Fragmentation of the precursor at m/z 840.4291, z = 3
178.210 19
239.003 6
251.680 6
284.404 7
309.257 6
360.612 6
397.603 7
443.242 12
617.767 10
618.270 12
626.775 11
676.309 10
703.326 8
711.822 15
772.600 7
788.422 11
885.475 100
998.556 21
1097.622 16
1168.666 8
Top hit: YRATGTDAEESAVAVLPAAETAVAR - 90%
PTMs: none
Formula: C107H175N31O39
Calculated monoisotopic mass: 2518.2663 Da
Bond coverage: 6 of 24
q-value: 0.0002
Residues the ladder does not order: Y1-A12, A18-R25
Peak labels:
178.210 19 ?
239.003 6 ?
251.680 6 ?
284.404 7 ?
309.257 6 ?
360.612 6 ?
397.603 7 ?
443.242 12 y9^2
617.767 10 b12-18^2
618.270 12 b12-17^2
626.775 11 b12^2
676.309 10 b13^2
703.326 8 ?
711.822 15 b14^2
772.600 7 ?
788.422 11 y8
885.475 100 y9
998.556 21 y10
1097.622 16 y11
1168.666 8 y12

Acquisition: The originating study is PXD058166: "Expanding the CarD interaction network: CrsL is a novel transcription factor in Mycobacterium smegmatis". The sample was obtained from Mycolicibacterium smegmatis. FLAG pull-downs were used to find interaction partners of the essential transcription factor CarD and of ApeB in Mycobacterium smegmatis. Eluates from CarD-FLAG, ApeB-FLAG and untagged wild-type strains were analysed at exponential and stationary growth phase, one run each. The sample: material: cells; genotype: wild type (untagged); time: stationary phase (24 h); medium: Middlebrook 7H9 with 0.2% glycerol and 0.05% Tween 80; extract: anti-FLAG immunoprecipitation eluate. Enzyme: trypsin. Fragmentation: HCD; instrument: Orbitrap Fusion Lumos.